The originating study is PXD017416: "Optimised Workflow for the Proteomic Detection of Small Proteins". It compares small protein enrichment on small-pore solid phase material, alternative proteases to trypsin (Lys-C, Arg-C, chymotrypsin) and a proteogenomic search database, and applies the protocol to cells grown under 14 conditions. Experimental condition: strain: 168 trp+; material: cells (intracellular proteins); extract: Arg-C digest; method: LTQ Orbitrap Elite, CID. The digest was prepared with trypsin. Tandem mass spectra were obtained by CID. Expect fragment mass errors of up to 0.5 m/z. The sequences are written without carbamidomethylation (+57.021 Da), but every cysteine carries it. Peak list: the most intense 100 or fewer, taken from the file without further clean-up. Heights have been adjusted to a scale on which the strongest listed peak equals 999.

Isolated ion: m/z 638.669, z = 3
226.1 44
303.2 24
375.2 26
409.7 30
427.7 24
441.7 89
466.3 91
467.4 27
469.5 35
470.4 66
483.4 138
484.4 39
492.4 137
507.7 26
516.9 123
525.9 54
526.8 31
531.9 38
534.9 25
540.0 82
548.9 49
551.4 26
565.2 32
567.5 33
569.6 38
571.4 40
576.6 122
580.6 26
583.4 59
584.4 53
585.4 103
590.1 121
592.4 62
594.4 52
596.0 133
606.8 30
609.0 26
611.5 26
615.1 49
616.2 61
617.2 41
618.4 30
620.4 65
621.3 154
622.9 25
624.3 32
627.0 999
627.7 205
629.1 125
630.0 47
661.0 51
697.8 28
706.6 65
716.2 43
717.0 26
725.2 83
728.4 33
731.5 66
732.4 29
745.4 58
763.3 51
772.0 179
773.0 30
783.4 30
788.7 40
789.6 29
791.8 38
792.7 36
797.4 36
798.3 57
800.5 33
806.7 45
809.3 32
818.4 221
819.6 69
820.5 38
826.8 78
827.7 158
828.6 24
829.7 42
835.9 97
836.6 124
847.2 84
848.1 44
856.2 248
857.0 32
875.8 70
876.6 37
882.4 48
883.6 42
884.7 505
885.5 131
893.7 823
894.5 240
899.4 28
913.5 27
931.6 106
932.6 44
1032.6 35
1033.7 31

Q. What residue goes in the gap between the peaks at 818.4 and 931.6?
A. The peaks are 113.2 apart, matching leucine or isoleucine (L/I) with residue mass 113.1.

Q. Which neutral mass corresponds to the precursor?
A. 1912.985 Da, where the mass equals 3 times (m/z − 1.00728).

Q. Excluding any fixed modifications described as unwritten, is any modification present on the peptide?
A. No modifications to list.

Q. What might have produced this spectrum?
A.
- KDQMIEHTISHKYVGK: 99%

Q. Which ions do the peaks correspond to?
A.
- y15 2+, 893.7
- b15 2+, 884.7
- b14 2+, 856.2
- y7, 818.4
- y13 2+, 772.0
- b8-H2O 2+, 483.4
- b8 2+, 492.4
- y9 2+, 516.9
- y10-H2O 2+ or y5-H2O, 576.6
- b15 3+ or y15-H2O 3+, 590.1
- y8, 931.6
- y10 2+, 585.4
- y14 2+, 835.9
- y4 or y8 2+, 466.3
- b7 2+, 441.7
- b14-H2O 2+, 847.2
- b12 2+, 725.2
- b9-H2O 2+, 540.0
- y7 isotope, 819.6
- y6, 731.5
- b6, 745.4
- y5, 594.4
- b7, 882.4
- y8 isotope, 932.6
- y9, 1032.6
- y6 isotope, 732.4
- y3, 303.2

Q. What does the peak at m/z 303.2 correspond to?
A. m/z 303.2 corresponds to y3, i.e. the last 3 residues (VGK), charge 1+.